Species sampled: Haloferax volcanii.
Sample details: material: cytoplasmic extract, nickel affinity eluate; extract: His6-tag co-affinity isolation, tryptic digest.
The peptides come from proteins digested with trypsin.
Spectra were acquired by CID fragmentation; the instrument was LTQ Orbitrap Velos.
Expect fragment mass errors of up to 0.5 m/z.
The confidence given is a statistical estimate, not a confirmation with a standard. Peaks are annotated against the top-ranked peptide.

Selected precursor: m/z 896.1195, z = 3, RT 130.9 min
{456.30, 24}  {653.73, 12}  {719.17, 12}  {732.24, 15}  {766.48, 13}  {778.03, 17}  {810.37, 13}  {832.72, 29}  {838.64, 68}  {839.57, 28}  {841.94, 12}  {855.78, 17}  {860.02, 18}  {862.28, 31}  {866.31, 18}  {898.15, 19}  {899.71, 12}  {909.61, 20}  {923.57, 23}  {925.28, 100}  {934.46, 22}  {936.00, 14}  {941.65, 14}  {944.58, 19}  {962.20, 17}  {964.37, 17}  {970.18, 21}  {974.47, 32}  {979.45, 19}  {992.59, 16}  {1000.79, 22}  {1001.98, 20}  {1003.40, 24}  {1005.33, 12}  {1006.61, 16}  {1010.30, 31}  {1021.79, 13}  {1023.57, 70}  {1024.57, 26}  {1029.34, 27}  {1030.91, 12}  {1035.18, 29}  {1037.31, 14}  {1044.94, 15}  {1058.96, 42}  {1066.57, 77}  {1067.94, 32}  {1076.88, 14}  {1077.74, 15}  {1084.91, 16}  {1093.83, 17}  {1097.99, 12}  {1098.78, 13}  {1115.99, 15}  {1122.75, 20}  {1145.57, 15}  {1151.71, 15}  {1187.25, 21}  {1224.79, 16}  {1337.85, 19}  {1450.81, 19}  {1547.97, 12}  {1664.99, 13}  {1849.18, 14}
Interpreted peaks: 456.30 is y4, 838.64 is y8, 909.61 is y9 +A, 1023.57 is y10 +N, 1122.75 is y11 +V, 732.24 is y14 2+ +LLN, 766.48 is b7, 1337.85 is b12, 1450.81 is b13 +L, 832.72 is b15 2+ +NV, 925.28 is b17 2+ +NA, 1066.57 is b20 2+ +PAD, 1115.99 is b21 2+ +V, 1006.61 is y10-NH3, 992.59 is b9-H2O, 839.57 is y8 isotope, 1024.57 is y10 isotope
Match: VFGTDVFDEVDLLNVNAPADVPSPR
Match confidence: 0.90
Also possible: none found
Molecular formula: C120H184N30O40
Theoretical neutral mass: 2685.3286 Da
Precursor error: +3.0 ppm
Intensity explained: 40%
Bonds covered: 10 of 24
Neutral mass: 2685.337 Da